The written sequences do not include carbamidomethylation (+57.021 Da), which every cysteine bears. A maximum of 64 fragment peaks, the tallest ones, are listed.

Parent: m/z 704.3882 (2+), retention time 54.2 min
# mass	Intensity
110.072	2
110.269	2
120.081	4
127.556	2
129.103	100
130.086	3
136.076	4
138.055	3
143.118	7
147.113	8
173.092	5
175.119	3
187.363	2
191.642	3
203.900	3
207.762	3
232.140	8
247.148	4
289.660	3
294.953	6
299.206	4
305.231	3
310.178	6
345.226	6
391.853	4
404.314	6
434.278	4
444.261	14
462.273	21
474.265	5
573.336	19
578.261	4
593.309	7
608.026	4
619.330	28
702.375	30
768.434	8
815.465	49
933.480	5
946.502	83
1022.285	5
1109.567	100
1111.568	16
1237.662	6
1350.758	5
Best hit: GLKYMLEVEIGR
Estimated probability: 99%
Competing matches: none found
PTMs: none | Source protein: Cystatin-F (CST7, O76096) | Location: 85-96 | Species: Homo sapiens | Stretches of unproven order: none
Annotation: immonium Y 136.076, a2+ 143.118, y1+ 175.119, y2+ 232.140, b3+ 299.206, y3+ 345.226, a4+ 434.278, b4-H2O+ 444.261, b4+ 462.273, y4+ 474.265, y5+ 573.336, b5+ 593.309, y10++ 619.330, y6+ 702.375, y7+ 815.465, y8+ 946.502, y9+ 1109.567, y10+ 1237.662, y11+ 1350.758

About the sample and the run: Sample origin: Homo sapiens. Protease: trypsin. For these spectra the fragmentation method was HCD.